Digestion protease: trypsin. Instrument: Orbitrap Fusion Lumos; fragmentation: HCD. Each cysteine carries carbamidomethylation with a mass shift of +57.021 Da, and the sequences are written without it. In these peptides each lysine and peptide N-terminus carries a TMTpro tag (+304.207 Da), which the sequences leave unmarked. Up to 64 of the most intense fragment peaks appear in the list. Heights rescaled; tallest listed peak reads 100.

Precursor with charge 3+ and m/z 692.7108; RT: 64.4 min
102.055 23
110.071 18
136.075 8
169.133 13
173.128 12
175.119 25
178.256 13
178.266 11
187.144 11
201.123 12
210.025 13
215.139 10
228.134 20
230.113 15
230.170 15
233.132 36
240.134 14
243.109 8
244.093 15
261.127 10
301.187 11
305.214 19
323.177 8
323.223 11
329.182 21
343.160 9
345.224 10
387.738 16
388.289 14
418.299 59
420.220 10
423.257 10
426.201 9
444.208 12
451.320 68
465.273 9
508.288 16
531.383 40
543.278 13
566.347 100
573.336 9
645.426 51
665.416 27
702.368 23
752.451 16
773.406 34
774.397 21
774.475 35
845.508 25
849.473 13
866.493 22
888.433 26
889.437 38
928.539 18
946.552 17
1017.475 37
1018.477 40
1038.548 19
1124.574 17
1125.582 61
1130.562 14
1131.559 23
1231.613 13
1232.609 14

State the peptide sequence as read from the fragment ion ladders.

Given a precursor m/z of 692.7108 and a charge of 3+, the neutral mass equals 2075.111 Da.

In the y series, reading runs from the C-terminus and begins at water plus a proton (19.018):
y1 175.119: +156.101 = R
y3 345.224: +170.105 = tentatively A + V, or G + L/I, order unknown
y4 508.288: +163.064 = Y
y6 702.368: +194.080 = tentatively G + H, order unknown
y7 773.406: +71.038 = A
y8 888.433: +115.027 = D
y9 1017.475: +129.042 = E
y10 1130.562: +113.087 = L/I
y11 1231.613: +101.051 = T
Difference between MH+ and the last y ion: 844.50 = a gap of unknown composition

b series (read from the N-terminus; start 1.007, a proton):
b1 418.299: +417.292 = L/I with the terminal +304.21
b2 531.383: +113.084 = L/I
b3 645.426: +114.043 = N
b4 774.475: +129.049 = E
b5 845.508: +71.033 = A
b6 946.552: +101.044 = T

Partial sequence: LLNEATLEDA<194.080>Y<170.105>R. L is written for L/I.

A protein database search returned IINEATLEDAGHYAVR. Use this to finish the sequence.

The gap of 194.080 is GH, calculated 194.080.
The gap of 170.105 is AV, calculated 170.106.
Total: 2075.097 Da calculated, 2075.111 Da from the precursor.

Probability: 99%
Marked peaks:
m/z 175.119: y1
m/z 345.224: y3
m/z 508.288: y4
m/z 323.177: y5++
m/z 702.368: y6
m/z 773.406: y7
m/z 888.433: y8
m/z 1017.475: y9
m/z 1130.562: y10
m/z 1231.613: y11
m/z 418.299: b1
m/z 531.383: b2
m/z 645.426: b3
m/z 774.475: b4
m/z 845.508: b5
m/z 946.552: b6
m/z 928.539: b6-H2O
m/z 244.093: int DAG
m/z 102.055: immonium E
m/z 110.071: immonium H
m/z 136.075: immonium Y
m/z 305.214: intact tag
m/z 1018.477: y9 M+1
m/z 1232.609: y11 M+1